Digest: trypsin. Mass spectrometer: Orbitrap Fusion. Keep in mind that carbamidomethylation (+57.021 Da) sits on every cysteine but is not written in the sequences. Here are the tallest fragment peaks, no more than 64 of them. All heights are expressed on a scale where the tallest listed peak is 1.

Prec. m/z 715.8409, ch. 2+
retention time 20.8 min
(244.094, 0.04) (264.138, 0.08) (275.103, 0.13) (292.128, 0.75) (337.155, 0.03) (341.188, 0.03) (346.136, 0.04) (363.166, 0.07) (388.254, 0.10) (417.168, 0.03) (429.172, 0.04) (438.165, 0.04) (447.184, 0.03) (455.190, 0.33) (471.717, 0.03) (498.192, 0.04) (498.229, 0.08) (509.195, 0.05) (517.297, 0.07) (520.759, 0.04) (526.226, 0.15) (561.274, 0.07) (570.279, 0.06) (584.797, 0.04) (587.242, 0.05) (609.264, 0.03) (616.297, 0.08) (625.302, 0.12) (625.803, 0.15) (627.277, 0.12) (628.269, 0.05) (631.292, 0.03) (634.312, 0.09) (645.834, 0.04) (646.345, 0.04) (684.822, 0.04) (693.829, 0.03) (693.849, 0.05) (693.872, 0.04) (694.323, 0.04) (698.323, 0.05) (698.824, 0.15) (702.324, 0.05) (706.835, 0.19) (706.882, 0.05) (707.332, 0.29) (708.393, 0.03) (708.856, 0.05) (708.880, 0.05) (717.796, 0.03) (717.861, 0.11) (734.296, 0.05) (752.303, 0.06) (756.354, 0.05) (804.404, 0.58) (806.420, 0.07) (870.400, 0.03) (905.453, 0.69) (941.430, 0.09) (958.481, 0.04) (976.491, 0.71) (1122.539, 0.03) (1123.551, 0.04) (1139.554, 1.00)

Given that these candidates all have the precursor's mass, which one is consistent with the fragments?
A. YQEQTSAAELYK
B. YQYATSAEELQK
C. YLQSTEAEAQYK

B (YQYATSAEELQK). A count of matched b and y ions gives 4 for A, 13 for B and 1 for C.

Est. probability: 99%
Marked peaks:
ion	m/z
y3 +LQK	388.254
y4 +E	517.297
y5 +E	646.345
y7 +SA	804.404
y8 +T	905.453
y9 +A	976.491
y10 +Y	1139.554
y10++	570.279
y11++ +Q	634.312
b2 +YQ	292.128
b3 +Y	455.190
b4 +A	526.226
b5 +T	627.277
y9-H2O	958.481
y10-NH3	1122.539
y10-H2O++	561.274
y11-H2O++	625.302
y11-NH3++	625.803
b2-NH3	275.103
b3-NH3	438.165
b4-NH3	509.195
b5-H2O	609.264
a4	498.229
precursor-H2O++	706.835
precursor-NH3++	707.332
int(QYA)	363.166
y10-NH3 iso1	1123.551